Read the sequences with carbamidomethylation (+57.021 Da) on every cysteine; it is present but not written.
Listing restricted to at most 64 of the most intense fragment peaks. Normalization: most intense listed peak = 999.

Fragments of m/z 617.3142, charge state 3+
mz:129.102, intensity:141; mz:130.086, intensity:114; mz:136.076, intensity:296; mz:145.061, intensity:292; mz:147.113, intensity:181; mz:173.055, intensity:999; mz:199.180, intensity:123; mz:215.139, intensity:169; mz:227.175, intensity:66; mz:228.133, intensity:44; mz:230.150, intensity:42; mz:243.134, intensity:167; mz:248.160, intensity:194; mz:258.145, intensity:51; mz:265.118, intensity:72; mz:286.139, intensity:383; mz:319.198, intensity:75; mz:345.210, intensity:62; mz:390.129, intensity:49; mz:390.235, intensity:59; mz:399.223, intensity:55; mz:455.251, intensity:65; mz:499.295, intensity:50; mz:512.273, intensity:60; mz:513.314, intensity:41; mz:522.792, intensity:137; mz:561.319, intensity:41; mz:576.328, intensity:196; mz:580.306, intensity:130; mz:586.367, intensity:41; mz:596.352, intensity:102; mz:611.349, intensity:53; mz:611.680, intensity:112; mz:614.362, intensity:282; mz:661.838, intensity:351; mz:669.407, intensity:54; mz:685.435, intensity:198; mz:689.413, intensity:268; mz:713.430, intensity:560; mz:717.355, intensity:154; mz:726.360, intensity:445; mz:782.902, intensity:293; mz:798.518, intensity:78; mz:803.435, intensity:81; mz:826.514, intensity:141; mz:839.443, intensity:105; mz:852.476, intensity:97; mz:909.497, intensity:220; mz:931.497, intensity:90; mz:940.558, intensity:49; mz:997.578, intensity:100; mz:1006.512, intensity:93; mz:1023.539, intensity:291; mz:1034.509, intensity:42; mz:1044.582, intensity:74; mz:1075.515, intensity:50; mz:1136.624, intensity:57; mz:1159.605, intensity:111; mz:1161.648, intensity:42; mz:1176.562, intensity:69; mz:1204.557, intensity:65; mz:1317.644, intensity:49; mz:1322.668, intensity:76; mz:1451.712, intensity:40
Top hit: no reliable match

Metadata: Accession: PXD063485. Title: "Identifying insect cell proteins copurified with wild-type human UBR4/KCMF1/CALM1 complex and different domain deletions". Sample from Trichoplusia ni. Sample details: strain: High Five cells; material: purified recombinant human UBR4/KCMF1/CALM1 complex with copurified insect proteins; extract: HisTrap affinity and size-exclusion purification. Proteins were proteolysed with trypsin. Mass spectrometer: Orbitrap Exploris 480. Fragmentation method: HCD.